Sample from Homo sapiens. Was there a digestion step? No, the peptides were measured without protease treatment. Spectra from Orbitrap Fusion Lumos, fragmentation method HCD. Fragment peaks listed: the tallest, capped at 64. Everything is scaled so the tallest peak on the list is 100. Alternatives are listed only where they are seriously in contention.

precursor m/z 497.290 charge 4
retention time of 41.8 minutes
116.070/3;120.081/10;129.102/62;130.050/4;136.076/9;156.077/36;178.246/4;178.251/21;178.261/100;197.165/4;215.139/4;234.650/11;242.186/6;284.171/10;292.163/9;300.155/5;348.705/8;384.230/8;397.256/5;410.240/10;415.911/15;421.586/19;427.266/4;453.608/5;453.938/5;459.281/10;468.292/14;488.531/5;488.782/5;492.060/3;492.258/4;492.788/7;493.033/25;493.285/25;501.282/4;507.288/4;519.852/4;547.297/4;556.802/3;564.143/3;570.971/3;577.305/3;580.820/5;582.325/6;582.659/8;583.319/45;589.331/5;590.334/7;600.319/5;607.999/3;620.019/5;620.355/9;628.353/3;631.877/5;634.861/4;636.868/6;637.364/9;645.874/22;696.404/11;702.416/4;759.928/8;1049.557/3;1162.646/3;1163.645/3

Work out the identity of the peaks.
136.076 [Imm-Y] | 156.077 [y1] | 215.139 [int. TL] | 234.650 [y4(2+)] | 242.186 [b2] | 284.171 [y2] | 292.163 [y5(2+)] | 300.155 [int. LDA] | 348.705 [y6(2+)] | 397.256 [y3] | 410.240 [b7(2+)] | 427.266 [b4] | 468.292 [y4] | 492.788 [p-18(4+)] | 493.033 [p-17(4+)] | 493.285 [p-17(4+) isotope] | 580.820 [b10-17(2+)] | 582.325 [y15(3+)] | 582.659 [y15(3+) isotope] | 583.319 [y5] | 589.331 [b10(2+)] | 590.334 [b5] | 620.019 [y16(3+)] | 620.355 [y16(3+) isotope] | 634.861 [y11(2+)] | 636.868 [b11-18(2+)] | 637.364 [b11-17(2+)] | 645.874 [b11(2+)] | 696.404 [y6] | 702.416 [b12(2+)] | 759.928 [b13(2+)]

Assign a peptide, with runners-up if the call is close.
1) KLNAYKTKETLLDAIKH 0.99